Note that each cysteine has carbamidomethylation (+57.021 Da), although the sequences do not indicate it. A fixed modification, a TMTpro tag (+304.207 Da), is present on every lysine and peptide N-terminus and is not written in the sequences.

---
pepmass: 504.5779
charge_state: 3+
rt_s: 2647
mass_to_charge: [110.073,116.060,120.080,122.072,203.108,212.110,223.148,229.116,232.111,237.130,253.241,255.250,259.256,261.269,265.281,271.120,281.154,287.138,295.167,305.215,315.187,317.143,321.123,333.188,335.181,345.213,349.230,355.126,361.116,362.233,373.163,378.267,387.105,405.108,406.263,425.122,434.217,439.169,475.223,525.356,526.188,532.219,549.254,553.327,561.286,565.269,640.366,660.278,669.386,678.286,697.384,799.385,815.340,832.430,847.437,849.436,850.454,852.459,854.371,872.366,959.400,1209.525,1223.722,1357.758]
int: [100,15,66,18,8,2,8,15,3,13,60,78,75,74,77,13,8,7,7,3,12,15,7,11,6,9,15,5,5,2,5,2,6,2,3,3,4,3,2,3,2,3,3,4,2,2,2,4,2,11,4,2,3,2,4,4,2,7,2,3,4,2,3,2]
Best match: TFSGHEDCVR - 99%
Precursor error: -2.7 ppm
Cleavages seen: 6 of 9
From protein: Phospholipase A-2-activating protein (Plaa, G3HH63)
Neutral mass: 1510.712 Da
Order not shown by the fragments: E6-D7, C8-R10
Fragment assignments: 110.07 is Imm-H; 120.08 is Imm-F; 305.22 is tag ion; 378.27 is a1+; 405.11 is int. EDC; 406.26 is b1+; 434.22 is y3+; 532.22 is y4-NH3+; 553.33 is b2+; 640.37 is b3+; 660.28 is y5-H2O+; 669.39 is a4+; 678.29 is y5+; 697.38 is b4+; 815.34 is y6+; 872.37 is y7+; 959.40 is y8+

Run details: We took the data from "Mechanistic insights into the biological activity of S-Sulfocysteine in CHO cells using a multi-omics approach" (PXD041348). Derived from Cricetulus griseus. Recorded for this sample: run type: fraction series; strain: CHO-K1 GS; material: cells; extract: tryptic peptides, high pH reversed-phase fraction; fraction: fraction 2. The digestion used trypsin. Spectra were acquired on timsTOF Pro.